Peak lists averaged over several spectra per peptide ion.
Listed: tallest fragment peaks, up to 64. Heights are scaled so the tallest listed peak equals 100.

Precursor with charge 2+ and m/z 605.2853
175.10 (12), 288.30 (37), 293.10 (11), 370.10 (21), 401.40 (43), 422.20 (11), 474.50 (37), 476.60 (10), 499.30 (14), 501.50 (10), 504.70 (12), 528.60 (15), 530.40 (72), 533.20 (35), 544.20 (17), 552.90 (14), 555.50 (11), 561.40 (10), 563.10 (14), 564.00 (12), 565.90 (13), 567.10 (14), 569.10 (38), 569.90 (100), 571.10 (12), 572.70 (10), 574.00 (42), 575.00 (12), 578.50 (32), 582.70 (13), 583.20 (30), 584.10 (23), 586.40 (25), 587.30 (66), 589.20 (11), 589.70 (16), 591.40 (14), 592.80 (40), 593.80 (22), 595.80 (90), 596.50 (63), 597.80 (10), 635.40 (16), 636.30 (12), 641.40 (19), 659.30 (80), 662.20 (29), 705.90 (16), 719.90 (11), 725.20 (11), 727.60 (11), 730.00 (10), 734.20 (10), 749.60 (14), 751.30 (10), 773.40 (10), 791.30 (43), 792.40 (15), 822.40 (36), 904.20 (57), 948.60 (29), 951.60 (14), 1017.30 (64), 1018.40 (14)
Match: EEEYEELLR 0.99
Chemical formula: C52H80N12O21 | Monoisotopic mass: 1208.5561 Da | Bonds covered: 7 of 8 | Protein: ATP-dependent rRNA helicase spb4 (spb4, O74764) | Organism: Schizosaccharomyces pombe
Assignments:
mz,ion
175.10,y1
288.30,y2
370.10,b3-H2O
401.40,y3
476.60,y7++
530.40,y4
533.20,b4-H2O
596.50,precursor-H2O++
641.40,y5-H2O
659.30,y5
662.20,b5-H2O
791.30,b6-H2O
792.40,b6-H2O M+1
822.40,y6
951.60,y7

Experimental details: Sample: Schizosaccharomyces pombe. The technique used to fragment the peptides was CID. Fragment masses are of low resolution, good to about 0.5 m/z.